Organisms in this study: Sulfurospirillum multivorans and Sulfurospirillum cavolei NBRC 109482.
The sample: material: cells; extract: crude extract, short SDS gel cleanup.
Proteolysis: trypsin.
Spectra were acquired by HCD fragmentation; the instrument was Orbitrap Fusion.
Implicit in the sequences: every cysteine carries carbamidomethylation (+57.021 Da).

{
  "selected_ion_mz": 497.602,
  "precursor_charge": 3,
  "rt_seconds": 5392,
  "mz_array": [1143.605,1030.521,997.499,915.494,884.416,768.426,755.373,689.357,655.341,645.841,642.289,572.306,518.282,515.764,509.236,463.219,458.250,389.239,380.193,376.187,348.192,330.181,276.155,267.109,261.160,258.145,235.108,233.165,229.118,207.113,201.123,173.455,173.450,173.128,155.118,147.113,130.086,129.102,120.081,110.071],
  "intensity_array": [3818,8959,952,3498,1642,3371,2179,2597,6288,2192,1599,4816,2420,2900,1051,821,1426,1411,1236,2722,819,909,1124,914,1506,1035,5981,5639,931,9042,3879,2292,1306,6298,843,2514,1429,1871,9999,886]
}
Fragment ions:
110.071 → immonium H
120.081 → immonium F
129.102 → y1-H2O
130.086 → y1-NH3
147.113 → y1
173.128 → a2
201.123 → b2
207.113 → int SF-CO
229.118 → int LD
233.165 → int FL-CO
235.108 → int SF
258.145 → y2-H2O
261.160 → int FL
267.109 → int HE
276.155 → y2
330.181 → b3-H2O
348.192 → b3
376.187 → int FLD
380.193 → int LHE
389.239 → y3
458.250 → y7^2
463.219 → int SFLD
509.236 → int HELE
515.764 → y8^2
518.282 → y4
572.306 → y9^2
645.841 → y10^2
655.341 → y5
689.357 → y11^2
768.426 → y6
915.494 → y7
1030.521 → y8
1143.605 → y9
Proposed peptides:
1. LSFLDFLHELEK	very strong, 99%
PTMs: none | Molecular formula: C71H107N15O20 | Calculated monoisotopic mass: 1489.7817 Da | Protein's organism: Sulfurospirillum multivorans | Measured neutral mass: 1489.784 Da | Residues whose order the peaks leave open: none